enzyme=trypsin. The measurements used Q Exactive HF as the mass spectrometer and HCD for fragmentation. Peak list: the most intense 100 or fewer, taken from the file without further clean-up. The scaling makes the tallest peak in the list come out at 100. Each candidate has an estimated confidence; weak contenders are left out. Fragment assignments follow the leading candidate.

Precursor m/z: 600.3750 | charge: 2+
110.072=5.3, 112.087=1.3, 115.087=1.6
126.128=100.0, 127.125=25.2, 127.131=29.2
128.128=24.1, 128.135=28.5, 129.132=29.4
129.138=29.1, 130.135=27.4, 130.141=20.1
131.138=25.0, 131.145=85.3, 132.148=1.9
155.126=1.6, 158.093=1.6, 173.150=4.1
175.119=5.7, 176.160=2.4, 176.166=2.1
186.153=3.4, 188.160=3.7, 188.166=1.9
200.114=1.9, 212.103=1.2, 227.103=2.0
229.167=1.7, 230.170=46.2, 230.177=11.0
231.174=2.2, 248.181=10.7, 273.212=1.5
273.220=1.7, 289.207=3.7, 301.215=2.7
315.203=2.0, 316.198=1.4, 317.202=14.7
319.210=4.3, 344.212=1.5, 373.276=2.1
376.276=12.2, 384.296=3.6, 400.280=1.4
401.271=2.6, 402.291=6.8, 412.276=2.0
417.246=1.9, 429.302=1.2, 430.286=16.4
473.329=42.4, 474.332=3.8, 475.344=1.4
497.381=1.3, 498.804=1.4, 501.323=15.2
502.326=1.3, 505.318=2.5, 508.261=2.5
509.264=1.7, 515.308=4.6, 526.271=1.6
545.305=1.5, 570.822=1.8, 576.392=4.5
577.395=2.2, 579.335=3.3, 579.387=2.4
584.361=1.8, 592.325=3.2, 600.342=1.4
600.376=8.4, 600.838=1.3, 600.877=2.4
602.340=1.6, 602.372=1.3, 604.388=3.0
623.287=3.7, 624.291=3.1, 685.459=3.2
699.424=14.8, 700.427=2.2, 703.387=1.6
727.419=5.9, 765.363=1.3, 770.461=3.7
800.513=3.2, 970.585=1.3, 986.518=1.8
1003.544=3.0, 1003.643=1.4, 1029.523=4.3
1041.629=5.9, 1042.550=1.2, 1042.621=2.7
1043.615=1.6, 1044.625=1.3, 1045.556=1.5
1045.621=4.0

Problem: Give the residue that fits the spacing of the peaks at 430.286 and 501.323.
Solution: Delta = 71.037; match: alanine (A) (residue mass 71.037).

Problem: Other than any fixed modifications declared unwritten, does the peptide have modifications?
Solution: Yep: a TMT 6/10/11-plex tag on the N-terminus and a TMT 6/10/11-plex tag on K7.

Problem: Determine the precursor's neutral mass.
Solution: The value is 1198.735 Da, the product of (m/z − 1.00728) and 2.

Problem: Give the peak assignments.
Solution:
126.128 reporter ion
127.125 reporter ion
127.131 reporter ion
128.128 reporter ion
128.135 reporter ion
129.132 reporter ion
129.138 reporter ion
130.135 reporter ion
130.141 reporter ion
131.138 reporter ion
131.145 reporter ion
132.148 reporter ion isotope
230.170 tag ion
231.174 tag ion isotope
289.207 a1
317.202 b1
376.276 y1
402.291 a2
412.276 b2-H2O
430.286 b2
473.329 y2
474.332 y2 isotope
501.323 b3
502.326 b3 isotope
584.361 y3-H2O
600.376 precursor(2+)
600.877 precursor(2+) isotope
602.372 y3
699.424 y4
700.427 y4 isotope
727.419 b5
770.461 y5

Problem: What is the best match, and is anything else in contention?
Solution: [TMT6plex]-SLAPEPK[TMT6plex] [0.99]

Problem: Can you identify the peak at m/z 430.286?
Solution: The peak at m/z 430.286 is b2: the first 2 residues (SL), charge 1+.

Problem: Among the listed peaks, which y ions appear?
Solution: y1, y2, y3, y4 and y5.

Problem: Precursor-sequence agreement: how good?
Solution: Error +2.3 ppm vs. calculated m/z 600.3736.